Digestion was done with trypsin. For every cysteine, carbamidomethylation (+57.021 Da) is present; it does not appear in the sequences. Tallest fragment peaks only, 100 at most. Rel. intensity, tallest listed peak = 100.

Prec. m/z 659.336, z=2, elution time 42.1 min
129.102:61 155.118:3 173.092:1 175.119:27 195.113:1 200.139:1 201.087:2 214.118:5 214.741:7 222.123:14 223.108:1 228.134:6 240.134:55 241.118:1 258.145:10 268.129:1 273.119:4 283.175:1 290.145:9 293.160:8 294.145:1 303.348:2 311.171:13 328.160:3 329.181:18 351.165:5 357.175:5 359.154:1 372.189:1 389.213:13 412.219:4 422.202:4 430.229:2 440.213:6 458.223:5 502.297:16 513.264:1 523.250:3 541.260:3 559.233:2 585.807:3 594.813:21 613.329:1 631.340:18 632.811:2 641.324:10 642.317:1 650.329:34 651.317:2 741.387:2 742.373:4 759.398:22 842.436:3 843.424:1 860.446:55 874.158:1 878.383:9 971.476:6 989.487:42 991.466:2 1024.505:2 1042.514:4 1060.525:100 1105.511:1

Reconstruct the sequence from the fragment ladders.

Precursor record: m/z 659.336 | charge 2+ | neutral mass 1316.657 Da.

y ladder, starting at 19.018 for water plus a proton, read from the C-terminus:
y1 175.119: +156.101 = R
y2 290.145: +115.026 = D
y3 389.213: +99.068 = V
y4 502.297: +113.084 = L/I
y5 631.340: +129.043 = E
y6 759.398: +128.058 = Q
y7 860.446: +101.048 = T
y8 989.487: +129.041 = E
y9 1060.525: +71.038 = A
From the last y ion to the intact peptide (MH+): 257.14 = a gap that fits E + K, or R + T (order open)

b series (read from the N-terminus; start 1.007, a proton):
b2 258.145: +257.138 = a gap that fits E + K, or R + T (order open)
b3 329.181: +71.036 = A
b4 458.223: +129.042 = E

Putting the steps together: (257.138 Da)AETQELVDR. This is not a full sequence. L is written for L/I.

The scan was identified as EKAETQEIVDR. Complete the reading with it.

257.138: EK, 257.138 by calculation
Calculated mass 1316.657 Da; observed 1316.657 Da.

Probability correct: 99%
Peak labels:
* 173.092 = int AE-CO
* 175.119 = y1
* 200.139 = int KA
* 201.087 = int AE
* 240.134 = b2-H2O
* 241.118 = b2-NH3
* 258.145 = b2
* 273.119 = y2-NH3
* 290.145 = y2
* 311.171 = b3-H2O
* 329.181 = b3
* 359.154 = int ETQ
* 372.189 = y3-NH3
* 389.213 = y3
* 430.229 = a4
* 440.213 = b4-H2O
* 458.223 = b4
* 502.297 = y4
* 541.260 = b5-H2O
* 585.807 = y10-H2O++
* 594.813 = y10++
* 613.329 = y5-H2O
* 631.340 = y5
* 650.329 = precursor-H2O++
* 741.387 = y6-H2O
* 742.373 = y6-NH3
* 759.398 = y6
* 842.436 = y7-H2O
* 843.424 = y7-NH3
* 860.446 = y7
* 971.476 = y8-H2O
* 989.487 = y8
* 1042.514 = y9-H2O
* 1060.525 = y9